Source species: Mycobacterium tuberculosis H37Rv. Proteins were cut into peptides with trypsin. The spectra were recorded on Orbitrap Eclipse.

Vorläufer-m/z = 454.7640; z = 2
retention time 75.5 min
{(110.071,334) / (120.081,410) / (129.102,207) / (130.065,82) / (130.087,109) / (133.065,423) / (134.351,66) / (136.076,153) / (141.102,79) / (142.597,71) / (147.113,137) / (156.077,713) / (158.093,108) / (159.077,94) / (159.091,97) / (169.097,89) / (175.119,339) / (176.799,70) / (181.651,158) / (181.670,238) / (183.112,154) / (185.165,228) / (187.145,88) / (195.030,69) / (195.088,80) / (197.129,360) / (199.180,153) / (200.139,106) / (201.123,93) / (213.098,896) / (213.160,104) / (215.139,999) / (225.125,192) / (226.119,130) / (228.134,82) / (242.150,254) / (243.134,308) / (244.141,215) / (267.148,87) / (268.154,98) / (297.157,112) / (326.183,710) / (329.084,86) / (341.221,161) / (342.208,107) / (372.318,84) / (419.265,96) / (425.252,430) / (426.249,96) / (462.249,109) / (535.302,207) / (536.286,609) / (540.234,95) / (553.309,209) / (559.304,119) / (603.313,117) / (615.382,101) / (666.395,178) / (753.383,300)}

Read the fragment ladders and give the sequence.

Precursor record: m/z 454.7640 | charge 2+ | neutral mass 907.513 Da.

y-ion ladder, read starting at the C-terminus, from H2O plus a proton (19.018):
y1 156.077: +137.059 = H
y2 213.098: +57.021 = G
y3 326.183: +113.085 = L/I
y4 425.252: +99.069 = V
y5 553.309: +128.057 = Q
y6 666.395: +113.086 = L/I
Remainder from the last y ion to MH+: 242.13 = a gap, perhaps E + L/I, or K + N

Combined: (242.13 Da)LQVLGH. These steps give only the mass of each gap. L = Leu or Ile.

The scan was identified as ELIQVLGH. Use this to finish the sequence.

The gap of 242.13 is EL, calculated 242.127.
Calculated mass 907.513 Da; observed 907.513 Da.

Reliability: 99%
Ions assigned: 110.071 is Imm-H | 156.077 is y1 | 185.165 is int. VL-CO | 195.088 is y2-H2O | 200.139 is int. QV-CO | 213.098 is y2 | 213.160 is int. VL | 215.139 is a2 | 225.125 is b2-H2O | 228.134 is int. QV | 242.150 is int. IQ | 243.134 is b2 | 326.183 is y3 | 341.221 is int. IQV | 425.252 is y4 | 536.286 is y5-NH3 | 553.309 is y5 | 666.395 is y6